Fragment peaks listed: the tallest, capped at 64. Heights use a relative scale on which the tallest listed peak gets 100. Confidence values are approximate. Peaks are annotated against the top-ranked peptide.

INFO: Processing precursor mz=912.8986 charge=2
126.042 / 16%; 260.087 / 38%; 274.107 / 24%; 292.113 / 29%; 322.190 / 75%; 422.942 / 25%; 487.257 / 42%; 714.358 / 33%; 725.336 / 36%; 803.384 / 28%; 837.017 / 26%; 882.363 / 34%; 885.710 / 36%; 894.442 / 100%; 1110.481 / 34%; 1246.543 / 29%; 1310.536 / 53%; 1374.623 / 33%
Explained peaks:
882.363 y7
1110.481 y9
1310.536 y11
274.107 b3
Proposed peptide: TDGIQAEEVDM(ox)SQETR (fairly confident, 90%)
Modifications: oxidation on M11
Theoretical neutral mass: 1823.7843 Da
Error: -0.9 ppm
Bonds covered: 4 of 15
Precursor neutral mass: 1823.783 Da

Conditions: Source organism: Drosophila melanogaster. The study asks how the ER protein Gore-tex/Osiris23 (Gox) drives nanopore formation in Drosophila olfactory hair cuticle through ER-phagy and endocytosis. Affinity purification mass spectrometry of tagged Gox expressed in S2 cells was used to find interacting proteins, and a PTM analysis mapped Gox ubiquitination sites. Sample details: strain: Schneider 2 (S2) cells; material: cultured cells; medium: Sf-900II serum-free medium. Protein digestion was performed with trypsin.